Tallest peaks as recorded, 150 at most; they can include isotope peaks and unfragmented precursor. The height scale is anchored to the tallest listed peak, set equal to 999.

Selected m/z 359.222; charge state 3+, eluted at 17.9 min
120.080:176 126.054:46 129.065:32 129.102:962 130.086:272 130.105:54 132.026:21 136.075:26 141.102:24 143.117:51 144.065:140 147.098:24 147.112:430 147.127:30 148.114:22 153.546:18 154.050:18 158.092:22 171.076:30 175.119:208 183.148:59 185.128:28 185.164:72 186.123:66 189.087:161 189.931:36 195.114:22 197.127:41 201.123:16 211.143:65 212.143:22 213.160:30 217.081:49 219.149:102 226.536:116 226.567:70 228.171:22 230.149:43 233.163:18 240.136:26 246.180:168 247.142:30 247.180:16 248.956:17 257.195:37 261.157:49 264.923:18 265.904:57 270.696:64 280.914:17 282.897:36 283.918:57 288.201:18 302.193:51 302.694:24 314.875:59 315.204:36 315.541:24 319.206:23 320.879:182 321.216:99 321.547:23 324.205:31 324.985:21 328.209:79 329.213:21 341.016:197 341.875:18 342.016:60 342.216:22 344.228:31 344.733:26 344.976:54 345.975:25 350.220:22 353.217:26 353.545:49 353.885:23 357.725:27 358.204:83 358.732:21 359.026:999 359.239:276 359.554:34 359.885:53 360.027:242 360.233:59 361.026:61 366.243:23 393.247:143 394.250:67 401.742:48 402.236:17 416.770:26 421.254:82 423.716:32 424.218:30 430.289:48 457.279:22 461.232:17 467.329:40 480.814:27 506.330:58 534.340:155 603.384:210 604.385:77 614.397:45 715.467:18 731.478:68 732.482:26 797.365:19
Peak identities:
147.112  y1 +K
246.180  y2 +V
393.247  y3 +F
197.127  y3++
506.330  y4 +L
603.384  y5 +P
302.193  y5++
731.478  y6 +K
366.243  y6++
430.289  y7++ +K
480.814  y8++ +T
320.879  y8+++
217.081  b2 +DT
129.102  y1-H2O
130.086  y1-NH3
228.171  y2-H2O
189.087  a2
353.217  p-H2O+++
353.545  p-NH3+++
457.279  internal PLFV
467.329  internal KKPL
120.080  imm(F)
130.105  y1-H2O isotope
148.114  y1 isotope
302.694  y5++ isotope
321.216  y8+++ isotope
321.547  y8+++ 2nd isotope
394.250  y3 isotope
604.385  y5 isotope
732.482  y6 isotope
Possible peptides:
- DTKKPLFVK | near certain, 99%
Modifications: none; Theoretical neutral mass: 1074.6437 Da; Bonds covered: 8 of 8; From protein: 60S ribosomal protein L8 (FOMPIDRAFT_1127094, S8DYJ1); Precursor neutral mass: 1074.644 Da; Order not shown by the fragments: none

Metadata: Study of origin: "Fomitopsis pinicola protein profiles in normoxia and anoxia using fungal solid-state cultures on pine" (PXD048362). Sample species: Fomitopsis pinicola. Protein digestion was performed with trypsin. Measured on Orbitrap Exploris 480.